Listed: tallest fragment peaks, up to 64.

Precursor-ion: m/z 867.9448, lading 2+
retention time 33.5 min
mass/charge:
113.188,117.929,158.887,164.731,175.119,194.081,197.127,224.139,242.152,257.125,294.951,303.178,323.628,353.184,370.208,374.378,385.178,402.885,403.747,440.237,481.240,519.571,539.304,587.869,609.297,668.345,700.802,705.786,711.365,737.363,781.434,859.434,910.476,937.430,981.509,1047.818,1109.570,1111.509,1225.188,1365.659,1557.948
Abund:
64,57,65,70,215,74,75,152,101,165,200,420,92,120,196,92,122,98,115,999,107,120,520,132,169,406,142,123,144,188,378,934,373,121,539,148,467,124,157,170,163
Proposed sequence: QLQQQQAELEVHQR 0.99
Calculated monoisotopic mass: 1733.8809 Da; Error: -3.4 ppm; Bond coverage: 11 of 13; From protein: Aryl hydrocarbon receptor nuclear translocator 2 (ARNT2, Q9HBZ2); Position in protein: 440-453; Precursor neutral mass: 1733.875 Da; Residues the ladder does not order: Q1-L2
Annotation: y1+ at 175.119; y2+ at 303.178; y3+ at 440.237; y4+ at 539.304; y5+ at 668.345; y6+ at 781.434; y7+ at 910.476; y8+ at 981.509; y9+ at 1109.570; b2+ at 242.152; b3+ at 370.208; b2-H2O+ at 224.139; b3-NH3+ at 353.184; b4-NH3+ at 481.240; b5-NH3+ at 609.297; b6-NH3+ at 737.363; b8-NH3+ at 937.430; parent-NH3++ at 859.434; int. QQ at 257.125

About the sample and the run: The sample under study is from Homo sapiens. Digestion was done with trypsin. The data were collected using HCD fragmentation.